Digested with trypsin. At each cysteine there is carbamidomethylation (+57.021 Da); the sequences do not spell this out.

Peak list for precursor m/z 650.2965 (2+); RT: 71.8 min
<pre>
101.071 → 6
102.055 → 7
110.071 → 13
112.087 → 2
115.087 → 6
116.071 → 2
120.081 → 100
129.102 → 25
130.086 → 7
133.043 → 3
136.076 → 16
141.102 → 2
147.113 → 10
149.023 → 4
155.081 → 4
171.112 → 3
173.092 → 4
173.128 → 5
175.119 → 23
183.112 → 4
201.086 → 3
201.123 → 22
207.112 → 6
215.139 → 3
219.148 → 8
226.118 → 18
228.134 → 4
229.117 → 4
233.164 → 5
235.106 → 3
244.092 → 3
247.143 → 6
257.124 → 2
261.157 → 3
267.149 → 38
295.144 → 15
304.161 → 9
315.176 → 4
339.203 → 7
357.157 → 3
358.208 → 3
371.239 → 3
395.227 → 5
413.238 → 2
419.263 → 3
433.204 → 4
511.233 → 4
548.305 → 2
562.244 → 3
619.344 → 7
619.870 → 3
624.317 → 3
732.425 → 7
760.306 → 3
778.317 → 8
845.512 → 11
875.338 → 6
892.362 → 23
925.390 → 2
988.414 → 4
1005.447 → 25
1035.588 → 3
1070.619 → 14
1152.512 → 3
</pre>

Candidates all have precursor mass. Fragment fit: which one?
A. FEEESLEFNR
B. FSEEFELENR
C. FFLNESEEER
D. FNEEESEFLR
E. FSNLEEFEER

FFLNESEEER, labeled C.

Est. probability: 99%
What each peak is: Imm-F at 120.081, a2 at 267.149, y8 at 1005.447, y7 at 892.362, y1 at 175.119, b2 at 295.144, y2 at 304.161, y6 at 778.317, Imm-E at 102.055, y7-NH3 at 875.338, int FL-CO at 233.164, y3 at 433.204, y8-NH3 at 988.414, int LN at 228.134, int NE at 244.092, y9 at 1152.512, y6-H2O at 760.306, int FL at 261.157, y4 at 562.244, Imm-R-NH3 at 112.087